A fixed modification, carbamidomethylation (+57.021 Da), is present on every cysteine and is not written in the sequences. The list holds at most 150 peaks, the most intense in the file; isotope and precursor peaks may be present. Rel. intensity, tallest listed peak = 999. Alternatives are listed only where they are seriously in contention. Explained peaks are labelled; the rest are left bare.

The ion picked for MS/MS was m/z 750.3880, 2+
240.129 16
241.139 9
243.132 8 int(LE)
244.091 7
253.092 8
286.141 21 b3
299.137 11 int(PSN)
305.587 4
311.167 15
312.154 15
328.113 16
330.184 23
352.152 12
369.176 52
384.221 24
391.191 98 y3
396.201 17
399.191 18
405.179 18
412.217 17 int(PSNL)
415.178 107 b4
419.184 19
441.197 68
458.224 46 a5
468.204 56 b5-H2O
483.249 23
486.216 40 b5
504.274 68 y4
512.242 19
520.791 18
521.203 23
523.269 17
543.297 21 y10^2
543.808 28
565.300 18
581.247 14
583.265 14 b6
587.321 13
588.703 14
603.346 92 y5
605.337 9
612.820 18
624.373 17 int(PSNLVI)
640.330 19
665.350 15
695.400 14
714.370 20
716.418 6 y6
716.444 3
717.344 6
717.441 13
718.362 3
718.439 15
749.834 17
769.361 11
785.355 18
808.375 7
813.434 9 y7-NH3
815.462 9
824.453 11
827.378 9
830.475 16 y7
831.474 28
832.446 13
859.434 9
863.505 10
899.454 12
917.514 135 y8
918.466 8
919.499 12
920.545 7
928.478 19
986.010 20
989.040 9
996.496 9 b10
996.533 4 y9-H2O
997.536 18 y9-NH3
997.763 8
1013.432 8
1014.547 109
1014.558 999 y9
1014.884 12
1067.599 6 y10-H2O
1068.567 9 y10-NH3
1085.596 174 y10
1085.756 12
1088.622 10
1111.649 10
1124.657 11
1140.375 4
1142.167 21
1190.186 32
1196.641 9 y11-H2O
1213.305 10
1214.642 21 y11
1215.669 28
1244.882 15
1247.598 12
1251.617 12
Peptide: GDLEAPSNLVISER [very strong, 99%]
Molecular formula: C63H106N18O24
Calculated monoisotopic mass: 1498.7627 Da
Error: -0.9 ppm
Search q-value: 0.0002
Source protein: Collagen alpha-1(XII) chain (COL12A1, Q99715)
Organism: Homo sapiens
Peptide ends: one end was not made by the enzyme

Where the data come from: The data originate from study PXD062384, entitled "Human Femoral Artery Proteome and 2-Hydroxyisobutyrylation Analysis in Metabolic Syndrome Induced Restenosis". The specimen is from Homo sapiens. The study examines how metabolic syndrome relates to restenosis after stenting in peripheral arterial disease, profiling the proteome and lysine 2-hydroxyisobutyrylation (Khib) in human femoral artery tissue. Whole-proteome and Khib-modified peptide analyses were performed on restenotic vessels from patients with and without metabolic syndrome. Proteins were digested with trypsin. The experiment used timsTOF Pro as its mass spectrometer. Multiply charged fragments may be listed at their singly charged m/z, since the data were charge-deconvoluted.